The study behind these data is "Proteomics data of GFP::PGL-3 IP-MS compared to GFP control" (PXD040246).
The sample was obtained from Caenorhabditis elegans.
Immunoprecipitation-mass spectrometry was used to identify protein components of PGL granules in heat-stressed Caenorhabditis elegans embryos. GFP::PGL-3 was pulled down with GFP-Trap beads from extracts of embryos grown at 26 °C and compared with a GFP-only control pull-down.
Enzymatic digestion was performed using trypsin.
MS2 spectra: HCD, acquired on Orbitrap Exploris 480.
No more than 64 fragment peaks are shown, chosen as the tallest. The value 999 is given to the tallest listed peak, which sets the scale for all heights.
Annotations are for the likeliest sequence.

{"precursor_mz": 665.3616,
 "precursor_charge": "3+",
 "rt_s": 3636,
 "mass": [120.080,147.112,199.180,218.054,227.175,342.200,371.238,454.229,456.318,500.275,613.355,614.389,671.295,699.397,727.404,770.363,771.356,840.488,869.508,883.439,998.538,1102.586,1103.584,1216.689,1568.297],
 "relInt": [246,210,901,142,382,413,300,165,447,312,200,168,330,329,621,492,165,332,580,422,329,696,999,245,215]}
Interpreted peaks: {"147.112": "y1", "456.318": "y4", "699.397": "y6", "869.508": "y8", "998.538": "y9", "671.295": "b6", "770.363": "b7", "883.439": "b8", "454.229": "int(IDQP)"}
ID: VPAGC[+57.0215]WVLIEGIDQPIVK
Match confidence: 0.90
PTMs: carbamidomethylation on C5
Chemical formula: C92H148N22O25S
Calculated monoisotopic mass: 1993.0707 Da
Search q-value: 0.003
Neutral mass: 1993.063 Da